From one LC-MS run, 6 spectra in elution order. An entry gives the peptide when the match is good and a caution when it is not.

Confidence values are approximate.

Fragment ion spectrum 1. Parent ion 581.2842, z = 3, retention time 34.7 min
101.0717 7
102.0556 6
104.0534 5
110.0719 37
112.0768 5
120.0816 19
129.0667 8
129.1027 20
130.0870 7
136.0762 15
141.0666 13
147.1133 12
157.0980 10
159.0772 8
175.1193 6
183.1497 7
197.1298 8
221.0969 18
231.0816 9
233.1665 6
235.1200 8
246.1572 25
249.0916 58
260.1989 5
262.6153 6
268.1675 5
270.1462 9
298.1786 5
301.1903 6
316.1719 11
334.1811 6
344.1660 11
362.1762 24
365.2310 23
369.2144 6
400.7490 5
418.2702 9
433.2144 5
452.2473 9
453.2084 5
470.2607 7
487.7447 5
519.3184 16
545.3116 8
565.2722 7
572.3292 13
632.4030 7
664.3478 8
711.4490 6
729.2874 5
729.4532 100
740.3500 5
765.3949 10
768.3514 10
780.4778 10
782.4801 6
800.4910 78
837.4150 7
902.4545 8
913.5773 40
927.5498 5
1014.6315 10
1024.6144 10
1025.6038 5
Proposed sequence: HRDDMIHYEPFGPK
Assignment confidence: 50%
Could also be: -
Observed mass: 1740.831 Da
Assigned peaks: imm(E) (102.0556), imm(M) (104.0534), imm(H) (110.0719), imm(F) (120.0816), y1-H2O (129.1027), y1-NH3 (130.0870), imm(Y) (136.0762), y1 (147.1133), b4^2+ (262.6153), y3 (301.1903), b7^2+ (453.2084), y8^2+ (487.7447), y5 (545.3116), a6 (740.3500), b6 (768.3514), y7 (837.4150)

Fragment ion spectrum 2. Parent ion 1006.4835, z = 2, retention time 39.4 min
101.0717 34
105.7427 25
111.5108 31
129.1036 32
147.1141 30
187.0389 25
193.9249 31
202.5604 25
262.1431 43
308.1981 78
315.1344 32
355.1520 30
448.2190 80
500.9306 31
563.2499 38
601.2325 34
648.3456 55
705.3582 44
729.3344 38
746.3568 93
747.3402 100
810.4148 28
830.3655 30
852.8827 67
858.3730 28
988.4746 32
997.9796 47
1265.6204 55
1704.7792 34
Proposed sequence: PPLPQNYAQQQPSN[+0.9840]WDK
Assignment confidence: 90%
Could also be: -
Molecular formula: C90H130N24O29
Theoretical neutral mass: 2010.9436 Da
Source protein: Protein MGR2 (MGR2, Q02889)
Observed mass: 2010.952 Da
Assigned peaks: imm(Q) (101.0717), y1-H2O (129.1036), y1 (147.1141), y2 (262.1431), b3 (308.1981), y3 (448.2190), y4 (563.2499), internal PSN[+0.9840]WD (601.2325), y6-H2O (729.3344), y6 (747.3402), b7 (810.4148), y14^2+ (852.8827), y7-NH3 (858.3730), precursor-NH3^2+ (997.9796), b11 (1265.6204), y14 (1704.7792)

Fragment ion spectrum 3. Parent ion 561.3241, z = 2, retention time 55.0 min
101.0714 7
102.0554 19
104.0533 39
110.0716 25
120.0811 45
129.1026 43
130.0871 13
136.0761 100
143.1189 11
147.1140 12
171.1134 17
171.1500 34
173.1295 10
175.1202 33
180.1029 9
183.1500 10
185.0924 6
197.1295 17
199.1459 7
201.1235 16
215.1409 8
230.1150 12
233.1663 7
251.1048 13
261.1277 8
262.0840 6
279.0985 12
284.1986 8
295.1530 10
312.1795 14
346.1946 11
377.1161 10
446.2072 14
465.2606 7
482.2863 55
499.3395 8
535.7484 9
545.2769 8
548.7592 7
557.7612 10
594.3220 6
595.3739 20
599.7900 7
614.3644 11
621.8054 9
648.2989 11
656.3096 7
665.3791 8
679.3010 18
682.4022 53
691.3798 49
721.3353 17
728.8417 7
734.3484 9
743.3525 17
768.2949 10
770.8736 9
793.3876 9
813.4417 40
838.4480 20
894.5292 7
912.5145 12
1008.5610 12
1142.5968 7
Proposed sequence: IGIFPANYVK
Assignment confidence: 99%
Could also be: -
Molecular formula: C55H84N12O13
Theoretical neutral mass: 1120.6281 Da
Source protein: LAS seventeen-binding protein 1 (LSB1, P53281)
Observed mass: 1120.634 Da
Assigned peaks: imm(F) (120.0811), y1-H2O (129.1026), y1-NH3 (130.0871), imm(Y) (136.0761), a2 (143.1189), y1 (147.1140), b2 (171.1134), b3 (284.1986), y6^2+ (346.1946), internal PANY (446.2072), internal PANYV (545.2769), y5 (594.3220), y6 (691.3798), y7 (838.4480), y9 (1008.5610)

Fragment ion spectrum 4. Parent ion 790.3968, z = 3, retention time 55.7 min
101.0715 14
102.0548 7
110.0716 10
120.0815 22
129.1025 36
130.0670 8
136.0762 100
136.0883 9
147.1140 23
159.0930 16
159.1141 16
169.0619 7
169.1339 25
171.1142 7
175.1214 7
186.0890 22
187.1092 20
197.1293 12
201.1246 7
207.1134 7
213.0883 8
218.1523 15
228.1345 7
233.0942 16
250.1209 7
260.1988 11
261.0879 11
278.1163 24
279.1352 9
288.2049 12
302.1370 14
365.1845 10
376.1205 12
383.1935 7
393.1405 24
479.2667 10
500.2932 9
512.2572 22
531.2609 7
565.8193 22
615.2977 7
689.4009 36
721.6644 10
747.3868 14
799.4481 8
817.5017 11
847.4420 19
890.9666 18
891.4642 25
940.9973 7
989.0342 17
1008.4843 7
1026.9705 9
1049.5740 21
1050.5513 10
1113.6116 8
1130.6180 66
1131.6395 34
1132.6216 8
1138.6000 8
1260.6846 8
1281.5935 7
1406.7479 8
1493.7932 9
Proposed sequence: YNDPVSSLSFEPSEKPIFNAK
Assignment confidence: 99%
Could also be: -
Molecular formula: C108H161N25O35
Theoretical neutral mass: 2368.1587 Da
Source protein: ATP synthase subunit gamma, mitochondrial (ATP3, P38077)
Observed mass: 2368.169 Da
Assigned peaks: imm(E) (102.0548), imm(F) (120.0815), y1-H2O (129.1025), imm(Y) (136.0762), y1 (147.1140), internal VS-CO (159.1141), internal PV-CO (169.1339), internal NA (186.0890), internal VS (187.1092), internal PV (197.1293), y2-NH3 (201.1246), internal DP (213.0883), y2 (218.1523), a2 (250.1209), b2-NH3 (261.0879), b2 (278.1163), b3-NH3 (376.1205), b3 (393.1405), y4 (479.2667), y10^2+ (565.8193), y6 (689.4009), y13^2+ (747.3868), y7 (817.5017), y15^2+ (847.4420), y16^2+ (890.9666), y16^2+ isotope (891.4642), y18^2+ (989.0342), y10-NH3 (1113.6116), y10 (1130.6180), y12 (1406.7479), y13 (1493.7932)

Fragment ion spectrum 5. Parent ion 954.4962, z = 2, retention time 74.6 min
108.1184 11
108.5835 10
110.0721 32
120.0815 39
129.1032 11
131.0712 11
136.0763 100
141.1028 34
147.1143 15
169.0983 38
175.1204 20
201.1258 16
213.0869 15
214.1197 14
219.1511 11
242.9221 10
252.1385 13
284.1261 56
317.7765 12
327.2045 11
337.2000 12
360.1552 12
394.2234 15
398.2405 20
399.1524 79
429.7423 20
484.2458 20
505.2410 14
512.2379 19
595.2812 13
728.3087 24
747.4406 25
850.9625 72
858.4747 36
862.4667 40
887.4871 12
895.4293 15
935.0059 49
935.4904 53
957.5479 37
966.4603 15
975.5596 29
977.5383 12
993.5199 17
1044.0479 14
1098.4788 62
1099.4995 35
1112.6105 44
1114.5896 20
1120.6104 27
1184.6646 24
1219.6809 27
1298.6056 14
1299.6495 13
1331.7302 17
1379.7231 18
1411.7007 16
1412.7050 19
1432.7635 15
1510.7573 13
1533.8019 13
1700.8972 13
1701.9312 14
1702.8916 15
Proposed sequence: VNLAVITVPAYFN[+0.9840]DSQR
Assignment confidence: 75%
Could also be: -
Observed mass: 1906.978 Da
Assigned peaks: imm(F) (120.0815), imm(Y) (136.0763), y1 (175.1204), b2 (214.1197), b3 (327.2045), b4 (398.2405), y4 (505.2410), y9 (1098.4788), y11 (1298.6056), y12 (1411.7007), y12 isotope (1412.7050), y13 (1510.7573)

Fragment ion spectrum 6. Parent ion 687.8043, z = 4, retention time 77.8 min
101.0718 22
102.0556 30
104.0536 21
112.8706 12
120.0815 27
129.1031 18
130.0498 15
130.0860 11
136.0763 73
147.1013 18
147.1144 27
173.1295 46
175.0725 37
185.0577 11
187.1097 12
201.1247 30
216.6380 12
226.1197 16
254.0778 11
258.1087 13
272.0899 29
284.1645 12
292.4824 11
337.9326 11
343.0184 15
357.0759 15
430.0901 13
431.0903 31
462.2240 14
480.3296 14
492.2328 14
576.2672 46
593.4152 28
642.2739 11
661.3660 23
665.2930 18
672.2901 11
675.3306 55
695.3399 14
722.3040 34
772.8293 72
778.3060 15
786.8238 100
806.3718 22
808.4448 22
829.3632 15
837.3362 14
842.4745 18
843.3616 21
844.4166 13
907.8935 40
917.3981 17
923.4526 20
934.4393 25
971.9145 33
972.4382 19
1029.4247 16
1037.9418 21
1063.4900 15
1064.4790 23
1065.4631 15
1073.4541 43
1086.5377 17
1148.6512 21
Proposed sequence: DSSITVAGSSGLSENEIEQMVNDAEK and a calcium ion in place of two protons (+37.947 Da), position not fixed by the fragments
Assignment confidence: 40%
Could also be: -
Observed mass: 2747.188 Da
Assigned peaks: imm(Q) (101.0718), imm(E) (102.0556), imm(M) (104.0536), y1-H2O (129.1031), y1-NH3 (130.0860), y1 (147.1144), a2 (175.0725), b2-H2O (185.0577), b3-H2O (272.0899), y4 (462.2240), y5 (576.2672), y11^2+ (672.2901), y6 (675.3306), y7 (806.3718), y14^2+ (837.3362), y8-NH3 (917.3981), y8 (934.4393), y19-NH3^2+ (1029.4247), y19^2+ (1037.9418), y9 (1063.4900), y20^2+ (1073.4541)

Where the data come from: Biological source: Saccharomyces cerevisiae. The sample: material: mitochondria; genotype: wild type; method: Orbitrap Exploris 480, DDA positive mode. Proteolytic enzyme: trypsin. Which fragmentation method? HCD.